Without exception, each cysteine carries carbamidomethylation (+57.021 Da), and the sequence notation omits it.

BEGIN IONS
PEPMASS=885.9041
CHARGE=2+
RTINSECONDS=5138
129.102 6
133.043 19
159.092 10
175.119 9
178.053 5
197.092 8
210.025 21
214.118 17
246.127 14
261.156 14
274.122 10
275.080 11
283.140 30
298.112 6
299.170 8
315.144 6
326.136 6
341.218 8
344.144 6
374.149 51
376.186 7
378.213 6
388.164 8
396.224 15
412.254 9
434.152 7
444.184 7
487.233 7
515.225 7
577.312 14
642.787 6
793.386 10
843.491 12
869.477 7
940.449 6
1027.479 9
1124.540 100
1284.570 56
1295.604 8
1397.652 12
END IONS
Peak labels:
- 175.119: y1
- 577.312: y5
- 793.386: y7
- 940.449: y8
- 1027.479: y9
- 1124.540: y10
- 1284.570: y11
- 642.787: y11++
- 1397.652: y12
- 214.118: b2
- 374.149: b3
- 487.233: b4
- 197.092: b2-NH3
- 246.127: int CI-CO
- 274.122: int CI
- 275.080: int NC
- 388.164: int NCI
- 434.152: int CIC
- 133.043: imm. C(cam)
Peptide call: VNCICPSFTDTAMVR (99%)
Mods: only the fixed ones
Elemental formula: C73H119N21O24S3
Matched intensity: 65%
Bond coverage: 9 of 14
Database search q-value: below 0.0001
From protein: 15-hydroxyprostaglandin dehydrogenase [NAD(+)] (NEMVEDRAFT_v1g230205, A7SGX6)
Protein positions: 184-198
Measured neutral mass: 1769.794 Da

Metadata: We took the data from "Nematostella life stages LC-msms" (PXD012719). Organism: Nematostella vectensis. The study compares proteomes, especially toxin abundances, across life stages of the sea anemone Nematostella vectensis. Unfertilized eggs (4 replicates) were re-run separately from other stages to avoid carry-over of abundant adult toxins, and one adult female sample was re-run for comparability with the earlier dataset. Eggs dejellied with cysteine; lysis in 8 M urea/ammonium bicarbonate, DTT/iodoacetamide, trypsin digestion, C18 StageTip desalting; nanoUHPLC 180-min gradient on 50 cm PepMap C18, Q Exactive Plus, data-dependent top-15 HCD. Proteins were cut into peptides with trypsin. Fragmentation type: HCD.